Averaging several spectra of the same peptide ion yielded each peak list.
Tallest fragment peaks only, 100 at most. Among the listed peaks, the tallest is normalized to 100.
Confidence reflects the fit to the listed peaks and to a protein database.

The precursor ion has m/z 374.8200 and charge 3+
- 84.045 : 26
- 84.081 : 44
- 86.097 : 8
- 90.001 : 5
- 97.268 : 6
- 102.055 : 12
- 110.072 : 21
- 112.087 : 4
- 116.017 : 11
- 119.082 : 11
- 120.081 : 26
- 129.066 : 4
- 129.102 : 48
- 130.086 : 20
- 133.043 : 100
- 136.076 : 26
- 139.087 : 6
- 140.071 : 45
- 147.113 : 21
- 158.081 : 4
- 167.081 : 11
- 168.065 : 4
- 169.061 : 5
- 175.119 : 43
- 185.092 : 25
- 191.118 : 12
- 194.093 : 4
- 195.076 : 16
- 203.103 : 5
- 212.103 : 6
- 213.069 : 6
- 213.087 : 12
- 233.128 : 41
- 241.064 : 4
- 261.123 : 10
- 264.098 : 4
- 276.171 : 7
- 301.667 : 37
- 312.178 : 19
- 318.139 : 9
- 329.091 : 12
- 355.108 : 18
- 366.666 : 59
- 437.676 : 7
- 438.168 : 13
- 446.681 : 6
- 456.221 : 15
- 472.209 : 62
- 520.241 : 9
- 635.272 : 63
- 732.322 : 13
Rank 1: ETC(cam)PYC(cam)HR (prob. 0.99)
Theoretical neutral mass: 1121.4382 Da; Backbone bonds with an ion: 6 of 7; Order taken from the database: E1-T2
Peak identities:
y(1)	175.119
y(2)	312.178
y(3)	472.209
y(4)	635.272
y(4)^2	318.139
y(5)	732.322
y(5)^2	366.666
y(6)^2	446.681
y(6)-NH3^2	438.168
b(2)-H2O	213.087
a(1)	102.055
a(2)	203.103
imm. E-H2O	84.045
imm. H	110.072
imm. R-NH3	112.087
imm. C(cam)	133.043
imm. Y	136.076

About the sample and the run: The sample is from Escherichia coli. Precursors were fragmented using HCD.